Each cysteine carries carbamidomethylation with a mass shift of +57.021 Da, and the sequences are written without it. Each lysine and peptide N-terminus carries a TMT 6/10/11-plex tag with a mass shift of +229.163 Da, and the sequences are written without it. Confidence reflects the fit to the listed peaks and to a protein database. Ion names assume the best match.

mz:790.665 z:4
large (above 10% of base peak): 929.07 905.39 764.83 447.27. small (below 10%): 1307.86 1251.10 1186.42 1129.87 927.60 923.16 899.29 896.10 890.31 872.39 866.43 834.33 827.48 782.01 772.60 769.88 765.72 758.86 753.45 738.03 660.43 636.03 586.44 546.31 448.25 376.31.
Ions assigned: 376.31 is y1; 447.27 is y2; 827.48 is b7; 738.03 is b12^2; 1129.87 is b19^2; 1186.42 is b20^2; 905.39 is b23^3; 834.33 is y13-H2O^2; 872.39 is b15-H2O^2; 448.25 is y2 isotope
First choice: AALDAGVFQSVWVSTDHDEIENVAK [0.90]
Calculated mass: 3158.6290 Da | Backbone bonds with an ion: 6 of 24 | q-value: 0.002 | Species: Mus musculus | Neutral mass: 3158.631 Da | Order not shown by the fragments: A1-V7, F8-W12, V13-E19, E21-V23

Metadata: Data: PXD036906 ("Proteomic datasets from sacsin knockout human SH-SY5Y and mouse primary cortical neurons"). Sampled organism(s): Mus musculus. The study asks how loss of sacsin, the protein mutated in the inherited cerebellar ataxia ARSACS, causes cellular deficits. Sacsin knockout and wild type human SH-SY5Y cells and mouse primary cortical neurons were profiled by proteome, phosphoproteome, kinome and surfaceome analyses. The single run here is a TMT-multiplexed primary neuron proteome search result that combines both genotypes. The proteins underwent trypsin digestion. Dissociation method: CID. MS2 resolution: low (0.5 m/z tolerance).